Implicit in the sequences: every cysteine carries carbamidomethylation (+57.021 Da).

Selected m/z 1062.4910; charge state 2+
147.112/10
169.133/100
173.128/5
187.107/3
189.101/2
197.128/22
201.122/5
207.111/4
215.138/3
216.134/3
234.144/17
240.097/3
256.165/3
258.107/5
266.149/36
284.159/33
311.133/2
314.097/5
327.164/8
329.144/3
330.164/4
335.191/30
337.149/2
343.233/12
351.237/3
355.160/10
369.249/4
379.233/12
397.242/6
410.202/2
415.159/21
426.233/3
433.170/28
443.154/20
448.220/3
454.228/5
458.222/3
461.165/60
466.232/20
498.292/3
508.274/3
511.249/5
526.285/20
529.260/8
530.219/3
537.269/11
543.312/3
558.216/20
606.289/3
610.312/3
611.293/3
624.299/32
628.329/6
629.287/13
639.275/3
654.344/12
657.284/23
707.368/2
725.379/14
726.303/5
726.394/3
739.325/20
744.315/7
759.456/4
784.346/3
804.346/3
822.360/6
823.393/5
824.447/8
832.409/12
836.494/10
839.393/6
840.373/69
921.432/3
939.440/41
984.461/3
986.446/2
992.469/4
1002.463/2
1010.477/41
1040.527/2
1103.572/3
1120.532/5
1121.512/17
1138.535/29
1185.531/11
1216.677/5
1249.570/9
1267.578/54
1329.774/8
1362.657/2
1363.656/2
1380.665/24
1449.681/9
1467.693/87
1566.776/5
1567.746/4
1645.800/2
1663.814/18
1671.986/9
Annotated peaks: y1 147.11, internal-PV-CO 169.13, internal-SL-CO 173.13, internal-VS 187.11, internal-PV 197.13, internal-SL 201.12, y2-H2O 216.13, y2 234.14, internal-EQ-H2O 240.10, internal-EQ 258.11, internal-PVS-H2O 266.15, internal-PVS 284.16, internal-EQA-H2O 311.13, b3 314.10, internal-EQA 329.14, internal-SLE 330.16, y3 335.19, internal-PVSL 397.24, a4 433.17, b4-H2O 443.15, y4-H2O 448.22, internal-SLEQ 458.22, b4 461.17, y4 466.23, internal-PVSLE 526.29, a5 530.22, y5 537.27, b5 558.22, y6-H2O 606.29, y6 624.30, a6 629.29, b6-H2O 639.28, internal-PVSLEQ 654.34, b6 657.28, b7-H2O 726.30, y7 739.33, b7 744.32, y8-H2O 822.36, y16(2+) 832.41, b8-H2O 839.39, y8 840.37, y9-H2O 921.43, y9 939.44, b9 986.45, y10-H2O 992.47, y10 1010.48, y11-H2O 1120.53, y11-NH3 1121.51, y11 1138.54, b11 1185.53, y12-H2O 1249.57, y12 1267.58, y13-H2O 1362.66, y13-H2O isotope 1363.66, y13 1380.67, y14-H2O 1449.68, y14 1467.69, y16-H2O 1645.80, y16 1663.81
Best match: [Gln->pyro-Glu]-QDSFPVSLEQAVTDSAMTSK, 0.99
Chemical formula: C90H142N22O35S
Share of listed intensity explained: 82%
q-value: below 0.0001
Order not fixed by the main ion series: Q1-S3

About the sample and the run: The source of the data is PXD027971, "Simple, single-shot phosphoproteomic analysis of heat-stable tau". Species in the dataset: Macaca mulatta and Rattus norvegicus. Conditions of this sample: material: dorsolateral prefrontal cortex; time: 19.5 years of age; age group: aged, low tau phosphorylation; extract: heat-stable fraction, total lysate (unenriched). Proteolysis: trypsin. Recorded on Q Exactive.